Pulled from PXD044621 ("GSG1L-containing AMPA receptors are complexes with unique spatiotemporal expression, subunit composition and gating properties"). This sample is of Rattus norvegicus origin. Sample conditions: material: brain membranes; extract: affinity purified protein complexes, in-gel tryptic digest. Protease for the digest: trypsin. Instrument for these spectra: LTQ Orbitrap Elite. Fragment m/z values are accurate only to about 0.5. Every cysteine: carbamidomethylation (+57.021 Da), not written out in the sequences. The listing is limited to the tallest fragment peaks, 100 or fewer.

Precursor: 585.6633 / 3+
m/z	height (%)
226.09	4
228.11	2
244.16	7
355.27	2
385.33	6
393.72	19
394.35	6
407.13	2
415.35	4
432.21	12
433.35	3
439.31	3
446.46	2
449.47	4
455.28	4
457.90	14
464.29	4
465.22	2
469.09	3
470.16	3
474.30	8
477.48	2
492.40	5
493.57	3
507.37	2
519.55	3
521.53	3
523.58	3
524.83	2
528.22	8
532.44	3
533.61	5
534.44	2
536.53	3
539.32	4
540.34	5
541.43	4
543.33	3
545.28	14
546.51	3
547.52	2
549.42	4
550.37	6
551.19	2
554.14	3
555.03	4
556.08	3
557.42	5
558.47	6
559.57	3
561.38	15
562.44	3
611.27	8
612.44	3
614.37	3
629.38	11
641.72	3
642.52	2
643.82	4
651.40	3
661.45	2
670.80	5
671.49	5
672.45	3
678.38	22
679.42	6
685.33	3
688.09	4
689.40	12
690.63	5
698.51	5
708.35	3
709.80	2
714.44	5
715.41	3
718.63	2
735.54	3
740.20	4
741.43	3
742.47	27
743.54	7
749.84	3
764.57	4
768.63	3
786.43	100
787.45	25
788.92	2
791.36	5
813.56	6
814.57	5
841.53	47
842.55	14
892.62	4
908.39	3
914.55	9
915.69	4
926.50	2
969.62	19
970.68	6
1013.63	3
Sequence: [Formyl]-RTEITIVKPQESGLR
Posterior probability: 0.75
Competing matches: RT[Formyl]EITIVKPQESGLR [0.10]; other [0.15]
Precursor neutral mass: 1753.968 Da
Explained peaks, taking the likeliest candidate: {"y7++": 393.72, "y4": 432.21, "y4 M+1": 433.35, "y8++": 457.90, "y5": 561.38, "y5 M+1": 562.44, "b5-H2O": 611.27, "b5": 629.38, "y6": 689.40, "b6": 742.47, "b6 M+1": 743.54, "y7": 786.43, "y7 M+1": 787.45, "b7": 841.53, "b7 M+1": 842.55, "y8": 914.55, "y8 M+1": 915.69, "b8": 969.62, "b8 M+1": 970.68, "y9": 1013.63}